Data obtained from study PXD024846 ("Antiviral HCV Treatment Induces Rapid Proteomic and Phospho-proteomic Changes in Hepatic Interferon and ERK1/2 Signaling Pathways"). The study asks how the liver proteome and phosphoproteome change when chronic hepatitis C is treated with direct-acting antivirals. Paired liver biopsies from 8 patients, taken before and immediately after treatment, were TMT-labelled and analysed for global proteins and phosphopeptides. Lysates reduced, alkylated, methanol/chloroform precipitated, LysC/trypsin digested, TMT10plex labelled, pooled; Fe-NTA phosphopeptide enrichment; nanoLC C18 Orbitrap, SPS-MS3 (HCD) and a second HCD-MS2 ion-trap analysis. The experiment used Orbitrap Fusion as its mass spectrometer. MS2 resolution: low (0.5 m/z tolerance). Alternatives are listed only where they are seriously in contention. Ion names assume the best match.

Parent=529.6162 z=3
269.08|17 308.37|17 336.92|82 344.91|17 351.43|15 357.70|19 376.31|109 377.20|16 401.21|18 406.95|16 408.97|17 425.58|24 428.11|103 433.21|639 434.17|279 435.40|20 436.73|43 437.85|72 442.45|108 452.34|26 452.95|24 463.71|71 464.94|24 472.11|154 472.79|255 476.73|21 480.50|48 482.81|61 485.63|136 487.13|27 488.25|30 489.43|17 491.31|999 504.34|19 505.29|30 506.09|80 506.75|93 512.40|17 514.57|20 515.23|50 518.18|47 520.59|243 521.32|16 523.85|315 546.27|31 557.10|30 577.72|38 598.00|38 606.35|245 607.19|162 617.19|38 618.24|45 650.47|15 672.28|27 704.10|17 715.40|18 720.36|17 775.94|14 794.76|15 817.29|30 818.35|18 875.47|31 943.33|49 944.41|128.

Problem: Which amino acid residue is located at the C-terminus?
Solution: Residue: lysine (K).

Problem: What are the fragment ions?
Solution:
- y1 +K(tmt), 376.31
- y2 +G, 433.21
- y3 +L, 546.27
- y7++, 491.31
- b6, 817.29
- b7++ +G, 437.85
- y5-H3PO4++, 336.92
- b8-H3PO4++, 472.11
- y7-H3PO4++ or y6++, 442.45
- b4 or b10++, 606.35
- precursor-H2O+++, 523.85
- y1 M+1, 377.20
- b6 M+1, 818.35

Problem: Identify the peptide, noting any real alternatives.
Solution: (tmt)-TAGFPNGS(ph)LGK(tmt) (prob. 0.99)

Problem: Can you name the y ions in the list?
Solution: y1, y2, y3 and y7.

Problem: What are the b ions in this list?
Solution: b6 and b7.